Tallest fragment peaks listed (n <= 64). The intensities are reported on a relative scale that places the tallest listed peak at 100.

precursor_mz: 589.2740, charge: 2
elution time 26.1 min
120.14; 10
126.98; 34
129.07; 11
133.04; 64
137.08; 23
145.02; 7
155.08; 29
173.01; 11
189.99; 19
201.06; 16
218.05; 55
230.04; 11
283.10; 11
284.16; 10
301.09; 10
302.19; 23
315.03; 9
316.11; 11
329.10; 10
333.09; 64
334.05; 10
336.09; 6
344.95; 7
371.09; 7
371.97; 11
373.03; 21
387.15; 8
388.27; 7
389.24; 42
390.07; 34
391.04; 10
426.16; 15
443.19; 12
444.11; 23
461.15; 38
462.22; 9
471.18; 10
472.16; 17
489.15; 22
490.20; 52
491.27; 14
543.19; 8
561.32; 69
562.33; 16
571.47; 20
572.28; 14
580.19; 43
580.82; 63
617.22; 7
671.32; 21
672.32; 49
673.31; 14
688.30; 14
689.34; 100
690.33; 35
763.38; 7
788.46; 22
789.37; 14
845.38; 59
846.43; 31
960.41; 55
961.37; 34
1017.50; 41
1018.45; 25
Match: C[Carbamidomethyl]GDGVQATSFK[Label:13C(6)15N(2)] (99%)
PTMs: carbamidomethylation on C1 and a heavy SILAC label on K11; Molecular formula: C42[13C]6H76N12[15N]2O18S; Monoisotopic mass: 1176.5325 Da; Precursor error: +0.8 ppm; Cleavages seen: 10 of 10; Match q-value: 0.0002; Source protein: H/ACA ribonucleoprotein complex subunit GAR1 (GAR1, P28007); Location: 94-104; Measured neutral mass: 1176.533 Da; Order not shown by the fragments: none
Peak annotations:
- y1, 155.08
- y2, 302.19
- y3, 389.24
- y4, 490.20
- y5, 561.32
- y6, 689.34
- y7, 788.46
- y8, 845.38
- y9, 960.41
- y10, 1017.50
- b2, 218.05
- b3, 333.09
- b5, 489.15
- b6, 617.22
- b7, 688.30
- y1-H2O, 137.08
- y3-H2O, 371.09
- y6-H2O^2, 336.09
- b3-H2O, 315.03
- b5-H2O, 471.18
- a1, 133.04
- a2, 189.99
- y6-H2O or b7-NH3, 671.32
- precursor-H2O^2, 580.19
- imm. F, 120.14
- y4 M+1, 491.27
- y5 M+1, 562.33
- y6 M+1, 690.33
- y8 M+1, 846.43
- y9 M+1, 961.37
- y10 M+1, 1018.45

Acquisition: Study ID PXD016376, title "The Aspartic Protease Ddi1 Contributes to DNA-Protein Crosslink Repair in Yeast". Organism(s): Saccharomyces cerevisiae. The sample: material: chromatin fraction. Enzymatic digestion was performed using trypsin. Instrument: Orbitrap Fusion (fragmentation by HCD). Fragments were measured at unit resolution, so match them within 0.5 m/z.